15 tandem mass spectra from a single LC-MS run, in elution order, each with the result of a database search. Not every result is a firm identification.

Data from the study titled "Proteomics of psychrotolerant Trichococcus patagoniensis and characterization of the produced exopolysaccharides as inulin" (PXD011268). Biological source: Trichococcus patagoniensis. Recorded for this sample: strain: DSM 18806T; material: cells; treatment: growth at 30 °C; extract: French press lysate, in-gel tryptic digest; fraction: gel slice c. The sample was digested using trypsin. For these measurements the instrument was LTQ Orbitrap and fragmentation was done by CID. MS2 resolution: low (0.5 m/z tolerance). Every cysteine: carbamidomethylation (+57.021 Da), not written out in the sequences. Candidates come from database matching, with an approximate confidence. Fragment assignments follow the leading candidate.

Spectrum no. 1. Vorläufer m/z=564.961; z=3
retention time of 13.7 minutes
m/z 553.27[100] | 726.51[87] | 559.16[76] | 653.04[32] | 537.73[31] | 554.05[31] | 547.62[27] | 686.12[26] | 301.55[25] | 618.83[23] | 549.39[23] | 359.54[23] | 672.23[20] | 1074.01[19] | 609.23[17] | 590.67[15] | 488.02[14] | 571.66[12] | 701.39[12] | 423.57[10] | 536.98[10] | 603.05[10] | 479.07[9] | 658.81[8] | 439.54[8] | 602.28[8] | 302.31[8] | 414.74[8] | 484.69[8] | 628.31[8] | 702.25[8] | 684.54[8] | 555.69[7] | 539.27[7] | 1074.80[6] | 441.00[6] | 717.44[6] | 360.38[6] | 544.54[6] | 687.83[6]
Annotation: y7-H2O^2+ at 414.74, y7^2+ at 423.57, y12^3+ at 484.69, y8^2+ at 488.02, y9^2+ at 537.73, parent-H2O^3+ at 559.16, y5 at 602.28, y10^2+ at 618.83, b11-NH3^2+ or b11-H2O^2+ at 658.81, b6-H2O at 701.39, y6 at 717.44, y12^2+ at 726.51
Interpretation: QLSQYVKEDNKANR (99%)

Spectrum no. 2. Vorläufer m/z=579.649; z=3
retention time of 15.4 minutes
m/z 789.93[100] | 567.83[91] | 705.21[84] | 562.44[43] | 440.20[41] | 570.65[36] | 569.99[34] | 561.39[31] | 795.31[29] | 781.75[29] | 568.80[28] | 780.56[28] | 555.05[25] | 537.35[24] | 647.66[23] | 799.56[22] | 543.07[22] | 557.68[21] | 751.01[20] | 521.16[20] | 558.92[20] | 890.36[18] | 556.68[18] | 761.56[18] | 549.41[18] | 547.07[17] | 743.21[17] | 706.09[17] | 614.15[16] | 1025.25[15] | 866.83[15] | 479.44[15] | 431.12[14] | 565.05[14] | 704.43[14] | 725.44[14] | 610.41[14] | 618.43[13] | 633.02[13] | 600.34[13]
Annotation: y11^2+ at 618.43, b13^2+ at 647.66, y13^2+ at 704.43, y7-H2O at 725.44, y14^2+ at 761.56, y15^2+ at 789.93
Interpretation: GTGNGDQHVKVTVVTPK (99%)

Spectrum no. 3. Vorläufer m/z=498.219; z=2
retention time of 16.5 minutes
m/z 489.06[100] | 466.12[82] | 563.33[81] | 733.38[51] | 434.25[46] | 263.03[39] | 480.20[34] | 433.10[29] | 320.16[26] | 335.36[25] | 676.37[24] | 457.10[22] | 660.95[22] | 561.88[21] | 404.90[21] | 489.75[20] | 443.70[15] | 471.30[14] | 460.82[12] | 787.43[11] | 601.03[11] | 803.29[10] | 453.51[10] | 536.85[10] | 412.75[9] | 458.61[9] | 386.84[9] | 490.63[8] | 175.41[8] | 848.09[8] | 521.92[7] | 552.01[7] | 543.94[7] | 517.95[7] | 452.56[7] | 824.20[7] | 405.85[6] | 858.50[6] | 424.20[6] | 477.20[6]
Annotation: b2 at 263.03, b3 at 320.16, y2 at 335.36, b4 at 433.10, y3 at 434.25, parent-H2O^2+ at 489.06, y4 at 563.33, y5 at 676.37, y6 at 733.38, b7-H2O at 803.29
Interpretation: M[Oxidation]DGLEVCR (99%)

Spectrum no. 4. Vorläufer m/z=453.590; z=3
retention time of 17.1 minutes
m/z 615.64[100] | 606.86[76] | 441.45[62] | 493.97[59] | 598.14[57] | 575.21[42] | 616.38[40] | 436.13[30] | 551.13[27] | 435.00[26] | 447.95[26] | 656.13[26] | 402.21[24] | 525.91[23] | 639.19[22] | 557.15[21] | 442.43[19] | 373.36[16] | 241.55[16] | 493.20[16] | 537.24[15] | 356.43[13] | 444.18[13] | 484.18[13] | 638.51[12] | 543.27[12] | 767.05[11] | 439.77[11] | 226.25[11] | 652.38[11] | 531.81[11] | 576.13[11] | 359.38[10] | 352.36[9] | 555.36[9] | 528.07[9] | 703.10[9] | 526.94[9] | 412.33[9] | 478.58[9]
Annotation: y6^2+ at 352.36, y8^2+ or a4 at 444.18, y9^2+ at 493.97, b5 at 543.27, y10^2+ at 551.13, y5 at 575.21, y5 13C at 576.13, b11^2+ at 606.86, y11^2+ at 615.64, b6 at 656.13
Interpretation: KEDVALKEAIDK (99%)

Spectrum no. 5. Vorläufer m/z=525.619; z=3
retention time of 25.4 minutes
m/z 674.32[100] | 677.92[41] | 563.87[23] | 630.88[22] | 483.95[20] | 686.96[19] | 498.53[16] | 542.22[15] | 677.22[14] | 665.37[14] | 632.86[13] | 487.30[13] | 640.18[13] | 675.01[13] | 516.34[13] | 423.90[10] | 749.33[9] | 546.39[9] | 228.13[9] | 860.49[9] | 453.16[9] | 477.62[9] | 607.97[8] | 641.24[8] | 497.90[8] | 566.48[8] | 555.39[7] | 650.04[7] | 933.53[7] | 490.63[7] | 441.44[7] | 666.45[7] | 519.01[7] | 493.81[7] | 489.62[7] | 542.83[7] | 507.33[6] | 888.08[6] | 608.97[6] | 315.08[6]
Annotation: b2 at 228.13, b3 at 315.08, y8^2+ or a5 at 487.30, y4 at 546.39, y10^2+ at 566.48, y11^2+ at 630.88, y12-H2O^2+ at 665.37, y12^2+ at 674.32
Interpretation: NLSEASVSKIEIER (90%)

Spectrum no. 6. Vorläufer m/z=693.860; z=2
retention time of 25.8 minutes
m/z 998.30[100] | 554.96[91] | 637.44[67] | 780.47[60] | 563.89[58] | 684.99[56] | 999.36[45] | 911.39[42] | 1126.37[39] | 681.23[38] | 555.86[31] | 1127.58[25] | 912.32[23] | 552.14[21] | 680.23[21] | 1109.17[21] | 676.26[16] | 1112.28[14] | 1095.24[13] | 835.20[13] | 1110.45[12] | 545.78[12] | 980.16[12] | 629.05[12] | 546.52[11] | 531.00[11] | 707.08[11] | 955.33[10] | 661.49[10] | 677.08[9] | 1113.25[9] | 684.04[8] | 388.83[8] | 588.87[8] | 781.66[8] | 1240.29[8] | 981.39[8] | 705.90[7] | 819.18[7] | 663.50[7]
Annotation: y4 at 552.14, y9^2+ at 563.89, y10^2+ at 637.44, y5 at 681.23, parent-H2O^2+ at 684.99, y6 at 780.47, y6 13C at 781.66, b7 at 835.20, y7 at 911.39, y7 13C at 912.32, y8 at 998.30, y8 13C at 999.36, b9-NH3 at 1095.24, b9 at 1112.28, b9 13C at 1113.25, y9 at 1126.37
Interpretation: LFQSMVENYKK (99%)

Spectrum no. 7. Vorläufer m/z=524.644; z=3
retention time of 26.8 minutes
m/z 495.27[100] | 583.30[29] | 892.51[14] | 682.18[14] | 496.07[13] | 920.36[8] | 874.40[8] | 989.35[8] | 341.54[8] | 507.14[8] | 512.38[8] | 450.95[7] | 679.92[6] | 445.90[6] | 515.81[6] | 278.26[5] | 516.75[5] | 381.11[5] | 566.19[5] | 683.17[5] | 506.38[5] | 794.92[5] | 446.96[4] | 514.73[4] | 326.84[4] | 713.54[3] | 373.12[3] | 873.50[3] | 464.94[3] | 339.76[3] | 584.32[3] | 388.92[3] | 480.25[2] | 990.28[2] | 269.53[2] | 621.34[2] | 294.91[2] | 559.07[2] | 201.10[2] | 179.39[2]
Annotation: y6^2+ at 341.54, y3 at 381.11, b8^2+ at 445.90, y9^2+ at 495.27, b5-NH3 at 566.19, b5 at 583.30, b5 13C at 584.32, y6 at 682.18, y6 13C at 683.17, b8-NH3 at 873.50, y8-H2O at 874.40, y8 at 892.51, y9 at 989.35, y9 13C at 990.28
Interpretation: KKQVVPPLTEAFSK (99%)

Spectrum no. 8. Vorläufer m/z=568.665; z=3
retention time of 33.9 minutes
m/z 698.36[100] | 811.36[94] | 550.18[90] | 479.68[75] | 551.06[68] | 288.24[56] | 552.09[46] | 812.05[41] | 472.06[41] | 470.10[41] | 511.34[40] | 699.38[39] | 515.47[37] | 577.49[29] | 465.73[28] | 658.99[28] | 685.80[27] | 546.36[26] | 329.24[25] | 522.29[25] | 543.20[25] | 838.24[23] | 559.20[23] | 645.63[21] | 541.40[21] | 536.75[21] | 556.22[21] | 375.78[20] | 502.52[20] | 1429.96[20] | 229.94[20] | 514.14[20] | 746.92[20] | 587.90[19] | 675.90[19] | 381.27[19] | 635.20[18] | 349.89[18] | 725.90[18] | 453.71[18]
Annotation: b6^2+ at 349.89, b4 at 470.10, b8^2+ at 479.68, b9-H2O^2+ or b14-H2O^3+ at 514.14, b10-NH3^2+ or b10-H2O^2+ at 543.20, y10-H2O^2+ at 559.20, b12^2+ at 658.99, b6 at 698.36, b6 13C at 699.38, y13^2+ at 725.90, b7 at 811.36
Interpretation: RPSEVELFSGTILKK (99%)

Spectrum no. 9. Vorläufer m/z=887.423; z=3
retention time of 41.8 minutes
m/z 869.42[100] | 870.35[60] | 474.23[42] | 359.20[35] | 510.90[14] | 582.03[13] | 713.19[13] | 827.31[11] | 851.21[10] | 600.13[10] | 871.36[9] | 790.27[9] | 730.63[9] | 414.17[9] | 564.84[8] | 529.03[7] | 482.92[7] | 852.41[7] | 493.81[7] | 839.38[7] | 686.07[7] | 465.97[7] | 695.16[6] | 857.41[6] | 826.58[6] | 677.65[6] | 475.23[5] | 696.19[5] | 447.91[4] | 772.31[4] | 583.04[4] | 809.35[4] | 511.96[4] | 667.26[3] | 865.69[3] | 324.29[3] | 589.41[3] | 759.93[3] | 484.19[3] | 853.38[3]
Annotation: b14^2+ at 759.93
Interpretation: FNRPIVTFINTSGAFCDVDSEDR (60%) / anything else (40%)

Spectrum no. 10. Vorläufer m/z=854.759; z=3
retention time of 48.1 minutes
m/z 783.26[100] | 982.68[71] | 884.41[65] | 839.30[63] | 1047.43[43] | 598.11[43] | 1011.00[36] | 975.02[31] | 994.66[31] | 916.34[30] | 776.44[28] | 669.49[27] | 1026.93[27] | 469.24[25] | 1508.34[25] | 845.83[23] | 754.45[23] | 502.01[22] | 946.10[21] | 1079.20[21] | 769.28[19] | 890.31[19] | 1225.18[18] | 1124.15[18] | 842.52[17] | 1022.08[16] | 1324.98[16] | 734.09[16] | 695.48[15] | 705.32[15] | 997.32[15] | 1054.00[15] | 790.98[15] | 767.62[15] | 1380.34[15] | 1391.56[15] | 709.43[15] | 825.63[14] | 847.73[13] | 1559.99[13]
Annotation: y3 at 469.24, b5 at 502.01, y4 at 598.11, y14^2+ at 776.44, y6 at 783.26, y7 at 884.41, b17^2+ at 890.31, b19^2+ at 982.68, y8 at 997.32, y18-H2O^2+ at 1022.08, b20^2+ at 1047.43
Interpretation: AGLFLAM[Oxidation]QYPSEIAGITNAEFM[Oxidation]R (90%)

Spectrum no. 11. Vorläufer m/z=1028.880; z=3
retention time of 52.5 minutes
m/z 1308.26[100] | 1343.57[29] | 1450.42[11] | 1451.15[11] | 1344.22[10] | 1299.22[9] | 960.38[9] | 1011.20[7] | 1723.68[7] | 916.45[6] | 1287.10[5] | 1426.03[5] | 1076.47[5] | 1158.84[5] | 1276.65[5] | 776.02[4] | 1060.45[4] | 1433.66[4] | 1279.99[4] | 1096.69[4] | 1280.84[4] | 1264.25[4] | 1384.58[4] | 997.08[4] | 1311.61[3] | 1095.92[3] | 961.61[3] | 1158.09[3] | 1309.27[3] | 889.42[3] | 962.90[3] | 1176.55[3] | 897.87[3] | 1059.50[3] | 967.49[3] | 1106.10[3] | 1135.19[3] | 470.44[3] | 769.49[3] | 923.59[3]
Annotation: b5 at 470.44, y17^2+ at 916.45, b19^2+ at 1011.20, y11-NH3 at 1176.55, y24-H2O^2+ at 1299.22, y24^2+ at 1308.26, y25^2+ or y13-H2O at 1343.57, y27^2+ at 1450.42
Interpretation: LADVAPTMLDLLNVEKPAEM[Oxidation]TGESLIVKA (90%)

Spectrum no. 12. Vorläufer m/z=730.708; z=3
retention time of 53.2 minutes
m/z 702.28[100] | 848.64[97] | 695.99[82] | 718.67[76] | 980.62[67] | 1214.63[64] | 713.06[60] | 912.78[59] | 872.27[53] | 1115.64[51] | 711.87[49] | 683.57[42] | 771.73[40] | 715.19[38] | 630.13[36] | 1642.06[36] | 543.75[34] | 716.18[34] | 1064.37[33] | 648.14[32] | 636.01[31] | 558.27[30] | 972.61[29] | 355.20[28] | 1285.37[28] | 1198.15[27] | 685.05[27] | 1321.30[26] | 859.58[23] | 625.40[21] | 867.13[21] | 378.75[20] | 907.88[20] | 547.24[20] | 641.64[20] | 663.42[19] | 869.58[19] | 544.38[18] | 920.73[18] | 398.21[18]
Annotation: b10^2+ at 543.75, y5 at 547.24, y6 at 648.14, b13^2+ at 715.19, b14^2+ at 771.73, b8 at 872.27, b17^2+ at 907.88, y18^2+ at 980.62
Interpretation: TETAQDIIDVDEVITAVETK (90%)

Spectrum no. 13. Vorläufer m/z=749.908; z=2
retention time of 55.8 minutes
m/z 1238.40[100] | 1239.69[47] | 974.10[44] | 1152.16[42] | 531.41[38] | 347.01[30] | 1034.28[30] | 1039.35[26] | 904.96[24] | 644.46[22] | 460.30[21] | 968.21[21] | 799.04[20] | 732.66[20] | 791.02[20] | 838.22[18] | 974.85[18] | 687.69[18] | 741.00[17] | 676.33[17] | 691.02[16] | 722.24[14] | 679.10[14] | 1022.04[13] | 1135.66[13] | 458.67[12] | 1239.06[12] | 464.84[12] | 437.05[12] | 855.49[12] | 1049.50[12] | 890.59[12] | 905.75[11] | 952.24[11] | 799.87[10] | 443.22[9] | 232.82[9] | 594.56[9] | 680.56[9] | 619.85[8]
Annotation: a2 at 232.82, y3 at 347.01, a4 at 437.05, y4 at 460.30, b4 at 464.84, y5 at 531.41, y11^2+ at 619.85, y12^2+ at 676.33, b6-NH3 at 691.02, parent-H2O^2+ at 741.00, y7 at 791.02, b7-NH3 at 838.22, b8 at 968.21, y9 at 1034.28, b9 at 1039.35, b10 at 1152.16, y11 at 1238.40
Interpretation: FIGFENFIALTAR (99%)

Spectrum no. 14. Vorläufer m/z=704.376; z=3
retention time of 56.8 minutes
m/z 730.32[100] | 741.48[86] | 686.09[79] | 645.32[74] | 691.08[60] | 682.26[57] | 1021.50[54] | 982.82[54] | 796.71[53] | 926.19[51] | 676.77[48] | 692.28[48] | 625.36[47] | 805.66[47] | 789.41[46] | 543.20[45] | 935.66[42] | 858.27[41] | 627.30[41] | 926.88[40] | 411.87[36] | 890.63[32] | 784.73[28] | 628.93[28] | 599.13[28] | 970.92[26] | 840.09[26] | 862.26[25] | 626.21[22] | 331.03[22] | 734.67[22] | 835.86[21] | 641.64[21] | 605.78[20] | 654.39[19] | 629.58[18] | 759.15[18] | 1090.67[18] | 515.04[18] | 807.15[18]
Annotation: y3 at 331.03, b6 at 543.20, y12^2+ at 627.30, y13^2+ at 676.77, b13-H2O^2+ at 682.26, b13^2+ at 691.08, y8 at 730.32, y14^2+ at 734.67, b8 at 759.15, y15^2+ at 784.73, b16^2+ at 805.66, b9 at 858.27, b17^2+ at 862.26, b19^2+ at 926.19, y18^2+ at 935.66, y19^2+ at 970.92, b20^2+ at 982.82, b10 at 1021.50, y11 at 1090.67
Interpretation: VAASTLTDVYSCITGAIGALK (99%)

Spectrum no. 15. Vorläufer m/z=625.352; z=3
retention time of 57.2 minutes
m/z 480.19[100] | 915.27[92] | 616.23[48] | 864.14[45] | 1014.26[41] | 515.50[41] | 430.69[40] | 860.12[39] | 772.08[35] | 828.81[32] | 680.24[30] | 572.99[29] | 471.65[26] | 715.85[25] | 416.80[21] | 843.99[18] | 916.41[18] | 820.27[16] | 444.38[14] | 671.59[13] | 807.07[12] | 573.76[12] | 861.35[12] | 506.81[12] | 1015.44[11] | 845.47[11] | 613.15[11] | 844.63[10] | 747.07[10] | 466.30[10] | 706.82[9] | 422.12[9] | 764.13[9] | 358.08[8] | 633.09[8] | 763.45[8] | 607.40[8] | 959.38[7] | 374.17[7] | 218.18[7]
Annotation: y2 at 218.18, b3 at 358.08, b6^2+ at 374.17, b7^2+ at 430.69, b8^2+ at 480.19, b9-H2O^2+ at 506.81, b9^2+ at 515.50, b10^2+ at 572.99, y6 at 616.23, b5 at 633.09, b12-NH3^2+ or b12-H2O^2+ at 671.59, b12^2+ at 680.24, b13-H2O^2+ at 706.82, b13^2+ at 715.85, b6 at 747.07, b14-H2O^2+ at 763.45, b14^2+ at 772.08, b15-NH3^2+ or b15-H2O^2+ at 820.27, b15^2+ at 828.81, b7 at 860.12, b16^2+ at 864.14, y9 at 915.27, y9 13C at 916.41, b8 at 959.38, y10 at 1014.26, y10 13C at 1015.44
Interpretation: NDKFQNLVADITAIIAK (99%)